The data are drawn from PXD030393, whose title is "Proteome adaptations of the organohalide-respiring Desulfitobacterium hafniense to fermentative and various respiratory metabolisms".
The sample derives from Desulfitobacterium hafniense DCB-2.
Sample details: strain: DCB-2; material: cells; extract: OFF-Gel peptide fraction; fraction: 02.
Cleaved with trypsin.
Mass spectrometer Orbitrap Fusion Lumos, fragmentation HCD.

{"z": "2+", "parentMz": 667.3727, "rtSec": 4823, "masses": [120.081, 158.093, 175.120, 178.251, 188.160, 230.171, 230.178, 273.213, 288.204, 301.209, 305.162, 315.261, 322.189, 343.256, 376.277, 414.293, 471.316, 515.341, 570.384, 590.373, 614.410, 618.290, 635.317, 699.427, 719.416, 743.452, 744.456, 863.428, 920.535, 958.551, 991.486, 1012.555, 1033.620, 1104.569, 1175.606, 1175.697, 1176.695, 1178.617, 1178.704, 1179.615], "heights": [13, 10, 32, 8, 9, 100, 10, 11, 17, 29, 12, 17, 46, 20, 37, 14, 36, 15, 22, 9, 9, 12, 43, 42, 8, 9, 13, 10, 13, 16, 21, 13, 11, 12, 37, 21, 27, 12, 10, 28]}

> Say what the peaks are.
230.171 → cleaved tag
322.189 → y2+
635.317 → y5+
699.427 → b4+
471.316 → b2+
175.120 → y1+
570.384 → b3+
991.486 → y8+
343.256 → b1+
315.261 → a1+
1012.555 → b7+
120.081 → F immonium
305.162 → y2-NH3+
618.290 → y5-NH3+
158.093 → y1-NH3+
863.428 → y7+

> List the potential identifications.
(tmt)-IQVEPSEFR
Reliability: 0.99